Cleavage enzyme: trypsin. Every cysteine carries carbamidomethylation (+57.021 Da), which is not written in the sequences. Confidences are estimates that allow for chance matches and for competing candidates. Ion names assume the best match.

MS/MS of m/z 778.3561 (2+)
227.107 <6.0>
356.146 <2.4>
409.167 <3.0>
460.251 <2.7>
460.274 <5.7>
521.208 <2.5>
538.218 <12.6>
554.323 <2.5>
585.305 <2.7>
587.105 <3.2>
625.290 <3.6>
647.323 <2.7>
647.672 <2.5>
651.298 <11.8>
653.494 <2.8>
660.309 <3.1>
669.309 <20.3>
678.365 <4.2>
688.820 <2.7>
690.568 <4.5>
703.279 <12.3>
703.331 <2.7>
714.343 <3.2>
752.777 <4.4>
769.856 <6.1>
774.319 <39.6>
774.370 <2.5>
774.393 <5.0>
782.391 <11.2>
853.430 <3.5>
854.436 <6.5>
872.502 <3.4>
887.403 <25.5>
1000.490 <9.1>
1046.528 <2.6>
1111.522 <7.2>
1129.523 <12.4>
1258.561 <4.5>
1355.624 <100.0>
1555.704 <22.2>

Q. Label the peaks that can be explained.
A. 1355.624 (y11); 774.319 (y6); 887.403 (y7); 1555.704 (p); 669.309 (b6); 538.218 (b5-H2O); 1129.523 (y9); 703.279 (y5); 651.298 (b6-H2O); 782.391 (b7); 1000.490 (y8); 1111.522 (y9-H2O); 1258.561 (y10); 853.430 (b8); 409.167 (b4-H2O); 460.251 (y4); 356.146 (internal-PEE)

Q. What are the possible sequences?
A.
1. EAPEELLAY[+79.9663]EGVR (confidence 0.99)

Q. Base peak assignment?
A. m/z 1355.624 is labelled y11, which refers to the last 11 residues (PEELLAYEGVR), charge 1+.

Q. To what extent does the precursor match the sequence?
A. The mass error is +0.6 ppm, as the calculated m/z is 778.3556.